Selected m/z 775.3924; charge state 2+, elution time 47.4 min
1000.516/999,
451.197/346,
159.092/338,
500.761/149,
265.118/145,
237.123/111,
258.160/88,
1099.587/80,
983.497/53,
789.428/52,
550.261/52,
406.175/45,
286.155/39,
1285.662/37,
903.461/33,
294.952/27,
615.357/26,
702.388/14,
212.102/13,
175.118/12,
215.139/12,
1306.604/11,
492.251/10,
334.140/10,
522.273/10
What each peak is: 159.092 imm. W, 175.118 y1, 212.102 int. PN, 237.123 a2, 258.160 int. WV-CO, 265.118 b2, 286.155 int. WV, 451.197 b3, 492.251 y10-NH3 2+, 500.761 y10 2+, 522.273 a4, 550.261 b4, 615.357 y6, 702.388 y7, 789.428 y8, 903.461 y9, 983.497 y10-NH3, 1000.516 y10, 1099.587 y11, 1285.662 y12
ID: TYWVPNSSGGLVNR, 99%
Modified residues: none | Chemical formula: C69H104N20O21 | Share of listed intensity explained: 96% | Protein match: ATP-binding cassette sub-family C member 11 (ABCC11, Q96J66) | Residues: 6-19 | Taxon: Homo sapiens | Neutral mass: 1548.770 Da | Residues whose order the peaks leave open: T1-Y2, G9-N13

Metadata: The sample was taken from Homo sapiens. Proteolytic enzyme: trypsin. Fragmented by HCD.